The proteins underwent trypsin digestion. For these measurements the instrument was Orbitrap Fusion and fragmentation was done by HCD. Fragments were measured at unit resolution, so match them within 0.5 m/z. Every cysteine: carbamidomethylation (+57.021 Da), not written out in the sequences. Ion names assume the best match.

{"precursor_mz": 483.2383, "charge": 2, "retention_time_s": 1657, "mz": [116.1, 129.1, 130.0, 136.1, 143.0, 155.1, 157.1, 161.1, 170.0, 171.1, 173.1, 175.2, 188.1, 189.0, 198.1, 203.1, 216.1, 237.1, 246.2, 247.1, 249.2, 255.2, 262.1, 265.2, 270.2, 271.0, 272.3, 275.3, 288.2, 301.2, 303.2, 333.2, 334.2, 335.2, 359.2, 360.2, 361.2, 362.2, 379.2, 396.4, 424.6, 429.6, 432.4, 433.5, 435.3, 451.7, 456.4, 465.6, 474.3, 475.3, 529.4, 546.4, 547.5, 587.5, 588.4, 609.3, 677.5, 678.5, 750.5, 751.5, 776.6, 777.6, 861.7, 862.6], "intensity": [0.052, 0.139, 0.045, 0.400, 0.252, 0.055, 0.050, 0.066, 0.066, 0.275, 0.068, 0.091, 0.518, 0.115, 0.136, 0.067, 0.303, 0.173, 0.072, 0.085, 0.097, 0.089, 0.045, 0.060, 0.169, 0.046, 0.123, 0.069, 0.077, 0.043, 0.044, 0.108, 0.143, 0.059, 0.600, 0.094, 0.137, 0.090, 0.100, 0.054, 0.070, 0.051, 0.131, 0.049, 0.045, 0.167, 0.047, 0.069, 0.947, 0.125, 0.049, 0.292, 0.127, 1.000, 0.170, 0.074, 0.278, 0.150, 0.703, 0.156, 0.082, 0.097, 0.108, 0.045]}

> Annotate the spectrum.
587.5 (y5), 750.5 (y6), 359.2 (y3), 188.1 (a2), 136.1 (immonium Y), 216.1 (b2), 588.4 (y5 13C), 751.5 (y6 13C), 361.2 (b3-H2O), 272.3 (y2), 379.2 (b3), 360.2 (y3 13C), 175.2 (y1), 255.2 (y2-NH3), 157.1 (y1-H2O), 456.4 (y4-H2O)

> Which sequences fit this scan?
NTYLDSPR, 0.99

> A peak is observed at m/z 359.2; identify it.
Assignment for m/z 359.2: y3, i.e. the last 3 residues (SPR), charge 1+.